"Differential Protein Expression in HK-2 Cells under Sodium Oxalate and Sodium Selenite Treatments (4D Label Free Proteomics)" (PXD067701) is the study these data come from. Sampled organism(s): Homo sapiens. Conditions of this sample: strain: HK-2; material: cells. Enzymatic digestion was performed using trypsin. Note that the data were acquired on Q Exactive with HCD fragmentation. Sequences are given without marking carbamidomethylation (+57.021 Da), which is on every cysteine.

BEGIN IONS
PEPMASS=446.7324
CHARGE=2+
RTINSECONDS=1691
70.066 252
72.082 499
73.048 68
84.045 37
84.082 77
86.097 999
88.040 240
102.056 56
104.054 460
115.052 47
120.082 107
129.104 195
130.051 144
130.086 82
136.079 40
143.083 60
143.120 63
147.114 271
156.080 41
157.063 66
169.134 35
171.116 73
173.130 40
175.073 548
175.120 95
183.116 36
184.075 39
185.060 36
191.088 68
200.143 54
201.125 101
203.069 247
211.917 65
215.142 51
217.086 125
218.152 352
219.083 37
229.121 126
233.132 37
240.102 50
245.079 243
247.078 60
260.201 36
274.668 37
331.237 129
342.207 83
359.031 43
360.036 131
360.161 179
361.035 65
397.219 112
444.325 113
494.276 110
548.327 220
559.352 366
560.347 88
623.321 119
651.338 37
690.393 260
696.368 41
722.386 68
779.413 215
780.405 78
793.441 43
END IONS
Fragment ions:
84.082 imm K-NH3
86.097 imm L/I
88.040 a1
104.054 imm M
129.104 y1-H2O
130.086 y1-NH3
147.114 y1
175.073 a2
185.060 b2-H2O
191.088 int SM-CO
200.143 y2-H2O
201.125 y2-NH3
203.069 b2
218.152 y2
219.083 int SM
229.121 int DL
247.078 int MD
331.237 y3
342.207 int DLI
360.161 int MDL
444.325 y4
559.352 y5
690.393 y6
Candidates: {"DSMDLIAK": "very high, 99%"}
Formula: C37H65N9O14S
Theoretical neutral mass: 891.4372 Da
Mass error: +14.6 ppm
Backbone bonds with an ion: 6 of 7
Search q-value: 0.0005
Protein: Citrate synthase, mitochondrial (CS, O75390)
Residues: 201-208
Taxon: Homo sapiens